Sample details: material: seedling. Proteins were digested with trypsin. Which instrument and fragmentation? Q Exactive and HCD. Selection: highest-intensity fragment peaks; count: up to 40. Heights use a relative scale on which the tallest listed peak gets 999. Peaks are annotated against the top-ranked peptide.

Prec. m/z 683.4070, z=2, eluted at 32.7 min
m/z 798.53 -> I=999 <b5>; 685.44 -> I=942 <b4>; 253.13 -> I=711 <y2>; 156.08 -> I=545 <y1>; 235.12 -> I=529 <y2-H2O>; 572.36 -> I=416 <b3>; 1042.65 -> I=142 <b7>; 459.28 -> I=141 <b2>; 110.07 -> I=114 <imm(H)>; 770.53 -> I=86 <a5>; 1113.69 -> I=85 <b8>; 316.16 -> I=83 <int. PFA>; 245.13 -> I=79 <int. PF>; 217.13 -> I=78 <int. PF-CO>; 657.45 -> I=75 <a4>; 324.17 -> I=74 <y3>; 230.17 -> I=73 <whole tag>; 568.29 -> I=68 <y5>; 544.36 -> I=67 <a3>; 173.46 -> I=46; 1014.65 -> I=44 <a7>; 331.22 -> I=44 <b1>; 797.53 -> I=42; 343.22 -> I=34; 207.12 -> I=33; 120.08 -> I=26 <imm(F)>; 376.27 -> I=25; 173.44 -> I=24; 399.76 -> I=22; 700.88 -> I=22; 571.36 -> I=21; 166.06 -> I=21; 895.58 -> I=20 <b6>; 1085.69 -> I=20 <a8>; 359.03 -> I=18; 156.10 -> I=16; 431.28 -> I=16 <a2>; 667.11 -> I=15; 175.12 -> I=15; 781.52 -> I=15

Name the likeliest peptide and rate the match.
[TMT6plex]-TQLLIPFAPH
Reliability: almost certain, 99%

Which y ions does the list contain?
y1, y2, y3 and y5.

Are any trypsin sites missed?
Missed cleavages: none.

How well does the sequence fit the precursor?
The calculated value is m/z 683.4082, and the resulting error is -1.8 ppm.

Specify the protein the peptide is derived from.
Importin subunit beta-1 (KPNB1, Q9FJD4), residues 782 to 791; it is shared, with other genes numbering 1.